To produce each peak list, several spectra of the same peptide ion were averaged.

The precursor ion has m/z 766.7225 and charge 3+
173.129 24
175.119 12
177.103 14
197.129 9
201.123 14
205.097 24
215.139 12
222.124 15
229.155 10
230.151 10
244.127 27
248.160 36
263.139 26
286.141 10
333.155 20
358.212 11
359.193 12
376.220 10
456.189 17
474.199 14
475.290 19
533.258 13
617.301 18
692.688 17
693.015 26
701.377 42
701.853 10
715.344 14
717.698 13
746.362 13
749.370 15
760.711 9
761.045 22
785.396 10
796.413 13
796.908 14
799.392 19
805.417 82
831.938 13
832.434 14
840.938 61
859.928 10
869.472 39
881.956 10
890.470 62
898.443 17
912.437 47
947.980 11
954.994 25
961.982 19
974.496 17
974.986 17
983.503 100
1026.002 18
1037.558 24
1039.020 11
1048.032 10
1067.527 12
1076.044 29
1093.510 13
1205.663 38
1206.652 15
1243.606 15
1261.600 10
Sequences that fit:
1. FGQGEVAPVVAPAPAPAPEVQTK with a potassium ion in place of a proton (+37.956 Da); the site is not settled, probability 99%
Peak labels:
m/z 177.103: a2
m/z 197.129: int PV
m/z 205.097: b2
m/z 230.151: y2-H2O
m/z 248.160: y2
m/z 286.141: int GEV
m/z 333.155: b3
m/z 358.212: y3-H2O
m/z 359.193: y3-NH3
m/z 376.220: y3
m/z 475.290: y4
m/z 717.698: y22³⁺
m/z 760.711: p-H2O³⁺
m/z 761.045: p-NH3³⁺
m/z 796.413: y16-H2O²⁺
m/z 796.908: y16-NH3²⁺
m/z 805.417: y16²⁺
m/z 831.938: y17-H2O²⁺
m/z 832.434: y17-NH3²⁺
m/z 840.938: y17²⁺
m/z 881.956: y18-NH3²⁺
m/z 890.470: y18²⁺
m/z 954.994: y19²⁺
m/z 974.496: y20-H2O²⁺
m/z 974.986: y20-NH3²⁺
m/z 983.503: y20²⁺
m/z 1039.020: y21-NH3²⁺
m/z 1067.527: y22-NH3²⁺
m/z 1076.044: y22²⁺
m/z 1243.606: y12

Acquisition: Organism(s): Escherichia coli. Ions fragmented via HCD.